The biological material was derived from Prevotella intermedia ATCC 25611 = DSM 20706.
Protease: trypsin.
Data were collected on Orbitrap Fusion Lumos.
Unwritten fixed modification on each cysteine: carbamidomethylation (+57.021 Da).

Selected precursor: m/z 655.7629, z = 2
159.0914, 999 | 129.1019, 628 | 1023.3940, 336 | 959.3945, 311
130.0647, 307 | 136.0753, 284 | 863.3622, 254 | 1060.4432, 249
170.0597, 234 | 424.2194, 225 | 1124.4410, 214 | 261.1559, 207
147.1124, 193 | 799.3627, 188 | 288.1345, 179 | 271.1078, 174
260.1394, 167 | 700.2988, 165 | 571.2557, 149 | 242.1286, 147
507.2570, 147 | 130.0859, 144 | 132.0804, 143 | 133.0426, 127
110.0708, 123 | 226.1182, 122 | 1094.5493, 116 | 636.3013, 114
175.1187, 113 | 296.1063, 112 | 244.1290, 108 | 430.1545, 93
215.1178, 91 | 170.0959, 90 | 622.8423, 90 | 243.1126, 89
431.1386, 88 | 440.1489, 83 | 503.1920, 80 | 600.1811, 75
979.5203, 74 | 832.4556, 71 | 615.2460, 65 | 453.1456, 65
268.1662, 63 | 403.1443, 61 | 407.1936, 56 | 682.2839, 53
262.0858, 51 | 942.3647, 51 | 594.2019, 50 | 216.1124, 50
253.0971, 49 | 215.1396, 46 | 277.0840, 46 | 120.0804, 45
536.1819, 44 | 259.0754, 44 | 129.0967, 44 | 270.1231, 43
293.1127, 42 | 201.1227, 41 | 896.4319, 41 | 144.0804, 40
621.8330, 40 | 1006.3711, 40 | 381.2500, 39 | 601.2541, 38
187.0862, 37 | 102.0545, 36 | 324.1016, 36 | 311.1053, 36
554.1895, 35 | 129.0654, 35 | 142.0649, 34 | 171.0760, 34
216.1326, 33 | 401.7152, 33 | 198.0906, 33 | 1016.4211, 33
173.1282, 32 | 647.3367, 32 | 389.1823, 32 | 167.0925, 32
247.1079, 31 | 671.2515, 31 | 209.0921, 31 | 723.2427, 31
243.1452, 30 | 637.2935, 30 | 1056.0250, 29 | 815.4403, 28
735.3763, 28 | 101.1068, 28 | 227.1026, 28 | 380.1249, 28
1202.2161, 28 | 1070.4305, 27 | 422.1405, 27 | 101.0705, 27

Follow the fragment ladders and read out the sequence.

A precursor at m/z 655.7629 with charge 2+ means a neutral mass of 1309.511 Da.

From the C-terminus, the y series, with water plus one proton (19.018) as its origin:
y1 147.1124: +128.0946 = K
y2 261.1559: +114.0435 = N
y3 424.2194: +163.0635 = Y
y4 571.2557: +147.0363 = M(+15.99)
y5 700.2988: +129.0431 = E
y6 863.3622: +163.0634 = Y
y7 1023.3940: +160.0318 = C(+57.02)
y8 1124.4410: +101.0470 = T
Whole peptide (MH+) minus the last y ion: 186.08 = W

The match is WTCYEM[+15.9949]YNK (calculated mass 1309.511 Da).

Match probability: 99%
Interpreted peaks: imm. K = 101.11; imm. E = 102.05; y(1)-H2O = 129.10; y(1)-NH3 = 130.09; imm. C(cam) = 133.04; imm. Y = 136.08; y(1) = 147.11; imm. W = 159.09; y(2)-H2O = 243.15; y(2)-NH3 = 244.13; a(2) = 260.14; y(2) = 261.16; b(2)-H2O = 270.12; b(2) = 288.13; y(3)-NH3 = 407.19; int. YEM[+15.9949]-H2O = 422.14; y(3) = 424.22; b(3)-H2O = 430.15; int. YEM[+15.9949] = 440.15; int. CYE = 453.15; y(7)-H2O^2+ = 503.19; y(4)-CH4SO = 507.26; int. TCYE = 554.19; y(4) = 571.26; int. CYEM[+15.9949] = 600.18; y(5)-CH4SO = 636.30; y(5)-H2O = 682.28; y(5) = 700.30; y(6)-CH4SO = 799.36; y(6) = 863.36; y(7)-CH4SO = 959.39; y(7)-NH3 = 1006.37; y(7) = 1023.39; y(8)-CH4SO = 1060.44; y(8) = 1124.44